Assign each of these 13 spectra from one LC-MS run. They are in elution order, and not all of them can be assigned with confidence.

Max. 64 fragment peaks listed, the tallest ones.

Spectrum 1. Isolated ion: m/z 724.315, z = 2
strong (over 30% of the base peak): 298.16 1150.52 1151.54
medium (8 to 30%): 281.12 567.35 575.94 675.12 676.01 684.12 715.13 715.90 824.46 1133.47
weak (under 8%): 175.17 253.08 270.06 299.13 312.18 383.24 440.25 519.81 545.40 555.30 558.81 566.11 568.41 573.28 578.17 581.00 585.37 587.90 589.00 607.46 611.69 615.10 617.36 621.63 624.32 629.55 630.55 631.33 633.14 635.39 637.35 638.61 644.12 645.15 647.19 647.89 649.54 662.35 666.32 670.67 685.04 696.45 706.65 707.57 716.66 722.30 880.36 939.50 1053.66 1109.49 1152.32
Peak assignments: 175.17 -> y1, 312.18 -> y2, 383.24 -> y3, 440.25 -> y4, 696.45 -> y6, 824.46 -> y7, 939.50 -> y8, 1053.66 -> y9, 1150.52 -> y10, 575.94 -> y10++, 298.16 -> b2, 624.32 -> b5, 880.36 -> b7, 1133.47 -> y10-NH3, 281.12 -> b2-NH3, 270.06 -> a2, 715.13 -> prec-H2O++, 1151.54 -> y10 M+1
Top candidate: C[Carbamidomethyl]HPNDQQQGAHR
Reliability: 99%
Calculated mass: 1446.6171 Da
Explained intensity: 53%
Specificity: one end was not made by the enzyme
Order not fixed by the main ion series: C1-H2

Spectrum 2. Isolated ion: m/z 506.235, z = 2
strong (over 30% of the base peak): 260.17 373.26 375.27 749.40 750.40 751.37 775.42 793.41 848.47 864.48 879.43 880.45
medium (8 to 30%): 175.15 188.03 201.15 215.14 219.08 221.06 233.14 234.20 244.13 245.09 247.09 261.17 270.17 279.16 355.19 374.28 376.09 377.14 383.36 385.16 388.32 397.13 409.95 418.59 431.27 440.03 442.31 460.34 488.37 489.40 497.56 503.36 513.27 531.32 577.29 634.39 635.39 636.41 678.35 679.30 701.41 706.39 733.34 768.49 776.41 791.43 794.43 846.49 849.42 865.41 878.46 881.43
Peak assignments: 219.08 -> y2, 678.35 -> y6, 791.43 -> y7, 848.47 -> y8, 221.06 -> b2, 577.29 -> b5, 706.39 -> b6, 793.41 -> b7, 864.48 -> b8, 201.15 -> y2-H2O, 775.42 -> b7-H2O, 846.49 -> b8-H2O, 497.56 -> prec-H2O++, 679.30 -> y6 M+1, 794.43 -> b7 M+1, 849.42 -> y8 M+1, 865.41 -> b8 M+1
Top candidate: YGIKN[Deamidated]ESAE
Reliability: 99%
Calculated mass: 1010.4557 Da
Explained intensity: 26%
Order not fixed by the main ion series: K4-N5

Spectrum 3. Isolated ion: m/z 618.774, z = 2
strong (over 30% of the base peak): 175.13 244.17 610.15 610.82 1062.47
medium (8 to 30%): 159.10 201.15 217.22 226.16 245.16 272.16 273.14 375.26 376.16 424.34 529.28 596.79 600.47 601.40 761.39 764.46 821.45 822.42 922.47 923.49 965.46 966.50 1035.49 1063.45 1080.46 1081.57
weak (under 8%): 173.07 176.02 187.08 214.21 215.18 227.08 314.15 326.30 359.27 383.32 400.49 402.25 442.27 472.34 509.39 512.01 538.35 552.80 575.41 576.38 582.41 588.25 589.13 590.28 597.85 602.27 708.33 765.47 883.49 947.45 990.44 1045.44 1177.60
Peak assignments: 175.13 -> y1, 708.33 -> y5, 965.46 -> y8, 1080.46 -> y9, 272.16 -> b2, 529.28 -> b5, 761.39 -> b7, 1062.47 -> b9, 383.32 -> b4-NH3, 1045.44 -> b9-NH3, 244.17 -> a2, 610.15 -> prec-H2O++, 159.10 -> imm W, 966.50 -> y8 M+1, 1081.57 -> y9 M+1
Top candidate: RDGAETMWDR
Reliability: 99%
Calculated mass: 1235.5353 Da
Explained intensity: 43%
Specificity: one end was not made by the enzyme
Order not fixed by the main ion series: G3-E5, T6-M7, W8-D9

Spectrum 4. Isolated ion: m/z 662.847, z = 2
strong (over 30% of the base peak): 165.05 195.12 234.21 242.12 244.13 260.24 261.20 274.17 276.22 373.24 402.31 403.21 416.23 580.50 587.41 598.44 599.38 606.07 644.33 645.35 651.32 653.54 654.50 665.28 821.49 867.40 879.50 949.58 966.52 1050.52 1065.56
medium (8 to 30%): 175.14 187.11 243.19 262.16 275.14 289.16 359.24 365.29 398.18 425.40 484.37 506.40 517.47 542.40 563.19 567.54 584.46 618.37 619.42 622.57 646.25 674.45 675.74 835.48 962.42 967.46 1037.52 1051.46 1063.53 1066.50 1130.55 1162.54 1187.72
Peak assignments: 260.24 -> y2, 359.24 -> y3, 587.41 -> y5, 674.45 -> y6, 1130.55 -> y11, 1187.72 -> y12, 195.12 -> b2, 365.29 -> b4, 651.32 -> b7, 867.40 -> b9, 966.52 -> b10, 1065.56 -> b11, 234.21 -> b3-H2O, 1037.52 -> a11, 653.54 -> prec-H2O++, 967.46 -> b10 M+1, 1066.50 -> b11 M+1
Top candidate: HGGIGNN[Deamidated]SEVVIK
Reliability: 70%
Alternative assignments: HGGIGN[Deamidated]NSEVVIK (prob. 30%)

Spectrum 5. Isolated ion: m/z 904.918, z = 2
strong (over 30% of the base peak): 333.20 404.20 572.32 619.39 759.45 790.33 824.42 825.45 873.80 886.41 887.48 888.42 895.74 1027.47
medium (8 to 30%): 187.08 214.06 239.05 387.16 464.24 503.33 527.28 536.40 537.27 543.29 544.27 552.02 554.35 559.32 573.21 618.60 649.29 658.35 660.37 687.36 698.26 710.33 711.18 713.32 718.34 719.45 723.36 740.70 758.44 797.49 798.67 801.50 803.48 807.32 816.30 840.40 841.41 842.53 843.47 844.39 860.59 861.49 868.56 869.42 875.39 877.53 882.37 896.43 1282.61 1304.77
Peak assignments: 543.29 -> y5, 658.35 -> y6, 842.53 -> y8, 1027.47 -> y10, 1304.77 -> y12, 798.67 -> y14++, 214.06 -> b2, 619.39 -> b5, 896.43 -> b7, 868.56 -> a7, 895.74 -> prec-H2O++
Top candidate: NVYQNYNAAIN[Deamidated]GSSHR
Reliability: 80%

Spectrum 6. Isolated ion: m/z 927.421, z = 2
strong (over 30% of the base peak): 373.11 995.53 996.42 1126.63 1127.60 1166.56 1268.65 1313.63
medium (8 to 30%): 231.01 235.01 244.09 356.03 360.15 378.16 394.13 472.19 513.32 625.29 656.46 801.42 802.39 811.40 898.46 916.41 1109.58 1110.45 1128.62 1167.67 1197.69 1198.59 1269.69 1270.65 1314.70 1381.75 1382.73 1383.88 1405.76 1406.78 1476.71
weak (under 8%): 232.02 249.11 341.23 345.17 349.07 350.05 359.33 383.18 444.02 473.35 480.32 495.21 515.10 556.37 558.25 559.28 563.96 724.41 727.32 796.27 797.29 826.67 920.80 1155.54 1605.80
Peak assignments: 625.29 -> y5, 724.41 -> y6, 811.40 -> y7, 898.46 -> y8, 995.53 -> y9, 1109.58 -> y10, 1166.56 -> y11, 1313.63 -> y12, 1476.71 -> y13, 249.11 -> b2, 378.16 -> b3, 231.01 -> b2-H2O, 360.15 -> b3-H2O, 727.32 -> b6-H2O, 350.05 -> a3, 513.32 -> a4, 996.42 -> y9 M+1, 1167.67 -> y11 M+1, 1314.70 -> y12 M+1
Top candidate: FTEYFGNPSSVYTEGR
Reliability: 99%
Calculated mass: 1852.8268 Da
Explained intensity: 42%
Specificity: one end was not made by the enzyme
Order not fixed by the main ion series: F1-T2, Y12-R16

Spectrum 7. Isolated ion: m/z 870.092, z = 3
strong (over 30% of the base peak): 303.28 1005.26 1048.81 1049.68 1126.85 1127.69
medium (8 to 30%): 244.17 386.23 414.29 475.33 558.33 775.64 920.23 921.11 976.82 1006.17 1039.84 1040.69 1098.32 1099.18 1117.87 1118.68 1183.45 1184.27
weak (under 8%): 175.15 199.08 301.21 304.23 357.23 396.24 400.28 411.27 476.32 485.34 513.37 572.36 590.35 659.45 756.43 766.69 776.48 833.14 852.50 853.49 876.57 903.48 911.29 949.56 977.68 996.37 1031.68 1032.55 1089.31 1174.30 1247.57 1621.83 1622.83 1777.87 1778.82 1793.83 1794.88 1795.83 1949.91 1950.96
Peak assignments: 175.15 -> y1, 303.28 -> y2, 475.33 -> y4, 590.35 -> y5, 903.48 -> y9, 1032.55 -> y10, 775.64 -> y14++, 833.14 -> y15++, 876.57 -> y16++, 920.23 -> y17++, 976.82 -> y18++, 1005.26 -> y19++, 1048.81 -> y20++, 1098.32 -> y21++, 1126.85 -> y22++, 1183.45 -> y23++, 244.17 -> b3, 357.23 -> b4, 414.29 -> b5, 513.37 -> b6, 853.49 -> b17++, 400.28 -> y3-H2O, 1117.87 -> y22-H2O++, 1174.30 -> y23-H2O++, 396.24 -> b5-H2O, 485.34 -> a6, 1031.68 -> a12, 1039.84 -> y20-H2O++ or y20-NH3++, 476.32 -> y4 M+1
Top candidate: SGVLGVSGISSDFRDVEGAANN[Deamidated]GDKR
Reliability: 90%
Calculated mass: 2607.2525 Da
Explained intensity: 67%
Order not fixed by the main ion series: S1-V3, F13-V16, G18-N21, G23-D24

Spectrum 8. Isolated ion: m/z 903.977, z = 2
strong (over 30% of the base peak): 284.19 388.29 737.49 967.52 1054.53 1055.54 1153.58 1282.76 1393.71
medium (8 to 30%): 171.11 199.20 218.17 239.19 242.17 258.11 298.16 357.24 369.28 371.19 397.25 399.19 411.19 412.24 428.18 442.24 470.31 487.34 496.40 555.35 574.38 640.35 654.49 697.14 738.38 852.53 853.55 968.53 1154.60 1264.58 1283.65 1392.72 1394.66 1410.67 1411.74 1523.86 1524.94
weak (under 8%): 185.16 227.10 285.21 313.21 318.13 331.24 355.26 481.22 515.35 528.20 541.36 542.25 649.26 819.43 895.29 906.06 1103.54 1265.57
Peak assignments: 218.17 -> y2, 331.24 -> y3, 388.29 -> y4, 487.34 -> y5, 574.38 -> y6, 737.49 -> y7, 852.53 -> y8, 967.52 -> y9, 1054.53 -> y10, 1153.58 -> y11, 1282.76 -> y12, 1410.67 -> y13, 1523.86 -> y14, 171.11 -> b2, 284.19 -> b3, 397.25 -> b4, 654.49 -> b6, 313.21 -> y3-H2O, 371.19 -> y4-NH3, 470.31 -> y5-NH3, 1264.58 -> y12-H2O, 1392.72 -> y13-H2O, 1393.71 -> y13-NH3, 369.28 -> a4, 738.38 -> y7 M+1, 853.55 -> y8 M+1, 968.53 -> y9 M+1, 1055.54 -> y10 M+1, 1154.60 -> y11 M+1, 1283.65 -> y12 M+1, 1394.66 -> y13-NH3 M+1, 1411.74 -> y13 M+1, 1524.94 -> y14 M+1
Top candidate: VAIIQEVSN[Deamidated]DYSVGLAK
Reliability: 98%
Calculated mass: 1805.9411 Da
Explained intensity: 74%
Order not fixed by the main ion series: V1-A2, A16-K17

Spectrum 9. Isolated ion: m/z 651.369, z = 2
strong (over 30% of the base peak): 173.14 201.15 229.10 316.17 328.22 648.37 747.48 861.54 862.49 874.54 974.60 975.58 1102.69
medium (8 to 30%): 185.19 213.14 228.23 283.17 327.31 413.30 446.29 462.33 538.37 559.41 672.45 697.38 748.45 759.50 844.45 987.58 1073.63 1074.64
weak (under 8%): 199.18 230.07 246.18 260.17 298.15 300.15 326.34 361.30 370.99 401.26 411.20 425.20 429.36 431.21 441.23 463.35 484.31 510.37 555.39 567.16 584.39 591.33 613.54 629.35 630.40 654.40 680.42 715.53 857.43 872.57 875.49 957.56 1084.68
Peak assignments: 260.17 -> y2, 361.30 -> y3, 462.33 -> y4, 591.33 -> y5, 648.37 -> y6, 747.48 -> y7, 861.54 -> y8, 974.60 -> y9, 1073.63 -> y10, 229.10 -> b2, 328.22 -> b3, 441.23 -> b4, 555.39 -> b5, 654.40 -> b6, 844.45 -> y8-NH3, 957.56 -> y9-NH3, 538.37 -> b5-NH3, 201.15 -> a2, 300.15 -> a3, 413.30 -> a4, 463.35 -> y4 M+1, 748.45 -> y7 M+1, 862.49 -> y8 M+1, 975.58 -> y9 M+1, 1074.64 -> y10 M+1
Top candidate: N[Deamidated]LVLNVGETTIK
Reliability: 98%
Calculated mass: 1300.7238 Da
Explained intensity: 59%
Order not fixed by the main ion series: N1-L2, I11-K12

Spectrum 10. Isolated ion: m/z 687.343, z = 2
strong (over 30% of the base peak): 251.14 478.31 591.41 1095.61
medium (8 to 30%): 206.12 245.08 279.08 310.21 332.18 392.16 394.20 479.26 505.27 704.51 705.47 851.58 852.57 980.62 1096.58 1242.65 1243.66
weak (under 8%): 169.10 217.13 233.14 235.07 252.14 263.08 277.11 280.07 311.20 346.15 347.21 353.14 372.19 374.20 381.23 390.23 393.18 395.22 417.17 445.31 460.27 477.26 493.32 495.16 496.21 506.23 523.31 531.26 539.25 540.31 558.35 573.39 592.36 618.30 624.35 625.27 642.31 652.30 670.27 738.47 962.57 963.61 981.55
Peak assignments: 310.21 -> y2, 381.23 -> y3, 478.31 -> y4, 591.41 -> y5, 704.51 -> y6, 851.58 -> y7, 980.62 -> y8, 1095.61 -> y9, 1242.65 -> y10, 279.08 -> b2, 394.20 -> b3, 523.31 -> b4, 670.27 -> b5, 460.27 -> y4-H2O, 573.39 -> y5-H2O, 962.57 -> y8-H2O, 505.27 -> b4-H2O, 652.30 -> b5-H2O, 251.14 -> a2, 495.16 -> a4, 642.31 -> a5, 395.22 -> b3 M+1, 479.26 -> y4 M+1, 592.36 -> y5 M+1, 705.47 -> y6 M+1, 852.57 -> y7 M+1, 981.55 -> y8 M+1, 1096.58 -> y9 M+1, 1243.66 -> y10 M+1
Top candidate: MFDEFILPAYK
Reliability: 99%
Calculated mass: 1372.6737 Da
Explained intensity: 75%
Specificity: one end was not made by the enzyme
Order not fixed by the main ion series: Y10-K11

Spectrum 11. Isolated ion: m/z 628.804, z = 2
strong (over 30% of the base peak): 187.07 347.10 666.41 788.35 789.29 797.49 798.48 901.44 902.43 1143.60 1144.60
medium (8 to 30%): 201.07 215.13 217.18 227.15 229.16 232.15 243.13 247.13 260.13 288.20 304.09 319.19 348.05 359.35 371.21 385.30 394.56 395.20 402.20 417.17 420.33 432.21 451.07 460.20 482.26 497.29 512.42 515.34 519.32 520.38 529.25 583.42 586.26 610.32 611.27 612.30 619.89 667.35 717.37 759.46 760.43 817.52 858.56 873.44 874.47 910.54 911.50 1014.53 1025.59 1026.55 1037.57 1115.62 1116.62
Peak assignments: 319.19 -> y3, 420.33 -> y4, 519.32 -> y5, 666.41 -> y6, 797.49 -> y7, 910.54 -> y8, 1025.59 -> y9, 232.15 -> b2, 347.10 -> b3, 460.20 -> b4, 432.21 -> a4, 619.89 -> prec-H2O++, 667.35 -> y6 M+1, 798.48 -> y7 M+1, 911.50 -> y8 M+1, 1026.55 -> y9 M+1
Top candidate: [Carbamyl]-GMDIMFVTTAK
Reliability: 80%

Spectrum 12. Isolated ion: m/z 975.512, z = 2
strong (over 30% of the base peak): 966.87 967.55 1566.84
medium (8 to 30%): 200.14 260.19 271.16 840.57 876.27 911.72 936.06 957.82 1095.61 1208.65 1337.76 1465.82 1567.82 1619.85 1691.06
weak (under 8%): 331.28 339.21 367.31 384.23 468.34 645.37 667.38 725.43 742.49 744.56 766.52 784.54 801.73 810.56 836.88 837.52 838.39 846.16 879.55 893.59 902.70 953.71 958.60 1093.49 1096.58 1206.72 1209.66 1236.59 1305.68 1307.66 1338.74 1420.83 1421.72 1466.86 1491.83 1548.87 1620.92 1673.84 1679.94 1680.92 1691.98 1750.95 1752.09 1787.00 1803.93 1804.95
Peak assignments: 260.19 -> y2, 331.28 -> y3, 645.37 -> y7, 744.56 -> y8, 1095.61 -> y11, 1208.65 -> y12, 1337.76 -> y13, 1465.82 -> y14, 1566.84 -> y15, 1679.94 -> y16, 1750.95 -> y17, 876.27 -> y17++, 911.72 -> y18++, 200.14 -> b2, 271.16 -> b3, 384.23 -> b4, 742.49 -> b7, 1093.49 -> b10, 1206.72 -> b11, 1305.68 -> b12, 1619.85 -> b16, 1691.06 -> b17, 1803.93 -> b18, 1548.87 -> y15-H2O, 367.31 -> b4-NH3, 468.34 -> b5-NH3, 725.43 -> b7-NH3, 837.52 -> b8-H2O, 1673.84 -> b17-NH3, 1787.00 -> b18-NH3, 840.57 -> y9-NH3 or y16++, 966.87 -> prec-H2O++, 1096.58 -> y11 M+1, 1209.66 -> y12 M+1, 1338.74 -> y13 M+1, 1466.86 -> y14 M+1, 1567.82 -> y15 M+1, 1620.92 -> b16 M+1, 1680.92 -> y16 M+1, 1691.98 -> b17 M+1, 1752.09 -> y17 M+1
Top candidate: QAAITQEISEIVGGAEALK with a sodium ion in place of a proton (+21.982 Da) (unlocalised)
Reliability: 90%

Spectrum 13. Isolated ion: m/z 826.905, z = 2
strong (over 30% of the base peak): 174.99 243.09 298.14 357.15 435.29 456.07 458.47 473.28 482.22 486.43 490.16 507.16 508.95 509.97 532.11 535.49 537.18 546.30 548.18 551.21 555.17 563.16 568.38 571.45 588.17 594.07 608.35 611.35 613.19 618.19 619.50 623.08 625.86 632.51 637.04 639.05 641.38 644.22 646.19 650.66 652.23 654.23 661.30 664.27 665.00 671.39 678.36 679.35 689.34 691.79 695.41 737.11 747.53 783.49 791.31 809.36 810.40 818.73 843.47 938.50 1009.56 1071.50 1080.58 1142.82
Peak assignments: 174.99 -> y1, 435.29 -> y3, 678.36 -> y6, 938.50 -> y8, 1009.56 -> y9, 1080.58 -> y10, 243.09 -> b3, 357.15 -> b5, 644.22 -> b8, 555.17 -> b7-H2O
Top candidate: [Carbamyl]-AGAGGSEAALFAGDLFR
Reliability: 85%
Calculated mass: 1651.7954 Da
Explained intensity: 19%
Order not fixed by the main ion series: A1-A3, S6-E7, L10-F11, A12-D14, L15-F16

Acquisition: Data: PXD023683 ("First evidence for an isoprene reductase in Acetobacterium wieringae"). Experimental condition: organism: enrichment culture (Acetobacterium wieringae and Comamonas sp.); material: cells; medium: H2/bicarbonate minimal medium; treatment: isoprene; time: 10 days. Protease: trypsin. The spectra come from Orbitrap Fusion Lumos, and fragmentation was by HCD. Fragment m/z values are accurate only to about 0.5.